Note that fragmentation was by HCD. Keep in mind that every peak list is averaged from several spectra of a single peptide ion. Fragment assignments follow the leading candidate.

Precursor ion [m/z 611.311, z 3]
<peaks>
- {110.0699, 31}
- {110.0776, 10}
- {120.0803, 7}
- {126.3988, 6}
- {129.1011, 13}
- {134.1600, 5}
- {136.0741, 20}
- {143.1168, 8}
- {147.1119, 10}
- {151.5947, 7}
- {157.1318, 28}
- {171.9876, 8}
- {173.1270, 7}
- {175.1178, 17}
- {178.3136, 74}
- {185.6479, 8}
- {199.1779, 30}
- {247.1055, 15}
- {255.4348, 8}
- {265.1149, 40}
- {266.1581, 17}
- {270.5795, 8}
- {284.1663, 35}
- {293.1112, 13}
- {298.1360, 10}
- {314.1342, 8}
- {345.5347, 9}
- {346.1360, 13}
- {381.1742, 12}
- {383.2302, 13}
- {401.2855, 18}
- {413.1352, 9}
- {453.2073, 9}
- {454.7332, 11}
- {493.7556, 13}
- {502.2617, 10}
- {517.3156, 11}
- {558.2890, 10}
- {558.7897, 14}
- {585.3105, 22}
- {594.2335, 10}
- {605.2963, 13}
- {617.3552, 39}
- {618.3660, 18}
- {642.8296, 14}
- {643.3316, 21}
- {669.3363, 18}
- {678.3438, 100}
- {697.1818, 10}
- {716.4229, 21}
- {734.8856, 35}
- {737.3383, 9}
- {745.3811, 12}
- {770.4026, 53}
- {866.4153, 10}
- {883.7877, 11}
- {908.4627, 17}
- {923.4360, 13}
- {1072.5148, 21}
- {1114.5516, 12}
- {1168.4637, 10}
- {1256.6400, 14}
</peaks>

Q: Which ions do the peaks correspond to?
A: y1 at 147.1119, y2 at 284.1663, y10(2+) at 585.3105, y11(2+) at 642.8296, y12(2+) at 678.3438, y13(2+) at 734.8856, y14(2+) at 770.4026, b2 at 293.1112, y1-H2O at 129.1011, y2-H2O at 266.1581, y12-H2O(2+) at 669.3363, b3-H2O at 346.1360, a2 at 265.1149, precursor-H2O(3+) at 605.2963, H immonium at 110.0699, Y immonium at 136.0741, y11(2+) iso1 at 643.3316

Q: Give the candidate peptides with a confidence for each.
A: EYAIAN(+0.98)DRDSVTLVHK (99%)